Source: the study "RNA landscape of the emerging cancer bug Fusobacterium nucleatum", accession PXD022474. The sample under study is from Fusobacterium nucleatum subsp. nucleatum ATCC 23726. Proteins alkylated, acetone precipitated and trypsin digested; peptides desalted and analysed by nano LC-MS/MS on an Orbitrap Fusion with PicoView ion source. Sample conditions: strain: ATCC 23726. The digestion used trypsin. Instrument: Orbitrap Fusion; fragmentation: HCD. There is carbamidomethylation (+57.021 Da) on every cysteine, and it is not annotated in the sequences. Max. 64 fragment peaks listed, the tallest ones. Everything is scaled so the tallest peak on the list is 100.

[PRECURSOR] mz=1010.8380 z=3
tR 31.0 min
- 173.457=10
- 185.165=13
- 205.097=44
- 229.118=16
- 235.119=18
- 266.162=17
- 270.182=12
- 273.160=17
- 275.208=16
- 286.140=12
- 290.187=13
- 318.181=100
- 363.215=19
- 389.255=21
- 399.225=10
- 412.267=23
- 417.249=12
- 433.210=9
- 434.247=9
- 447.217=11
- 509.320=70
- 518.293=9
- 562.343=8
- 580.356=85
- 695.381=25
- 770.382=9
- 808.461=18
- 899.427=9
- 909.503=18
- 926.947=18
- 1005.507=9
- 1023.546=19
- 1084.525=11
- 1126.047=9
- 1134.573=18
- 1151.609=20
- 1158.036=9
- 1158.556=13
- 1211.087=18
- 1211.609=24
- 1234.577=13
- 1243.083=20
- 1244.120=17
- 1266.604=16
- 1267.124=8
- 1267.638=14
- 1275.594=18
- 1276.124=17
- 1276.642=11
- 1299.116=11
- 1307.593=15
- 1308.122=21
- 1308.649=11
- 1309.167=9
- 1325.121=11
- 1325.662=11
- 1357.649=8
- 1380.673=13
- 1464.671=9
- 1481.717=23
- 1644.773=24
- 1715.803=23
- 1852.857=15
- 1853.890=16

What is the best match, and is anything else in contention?
FGIVEGLM(+15.99)TTIHAYTNDQNTLDAPHKK
Probability: 99%

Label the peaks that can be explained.
- b2, 205.097
- internal-VE, 229.118
- internal-PH, 235.119
- internal-HK, 266.162
- internal-GIV, 270.182
- y2, 275.208
- a3, 290.187
- b3, 318.181
- y3, 412.267
- b4, 417.249
- internal-APHK, 434.247
- y4, 509.320
- y5, 580.356
- y6, 695.381
- y7, 808.461
- y8, 909.503
- y16 2+, 926.947
- y9, 1023.546
- y19 2+, 1084.525
- y20-CH4SO 2+, 1126.047
- y10-NH3, 1134.573
- y10, 1151.609
- y20 2+, 1158.036
- y22-NH3 2+, 1234.577
- y22 2+, 1243.083
- y23-NH3 2+, 1299.116
- y12, 1380.673
- y13-NH3, 1464.671
- y13, 1481.717
- y14, 1644.773
- y15, 1715.803
- y16, 1852.857

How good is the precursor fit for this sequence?
Error +0.2 ppm vs. calculated m/z 1010.8378.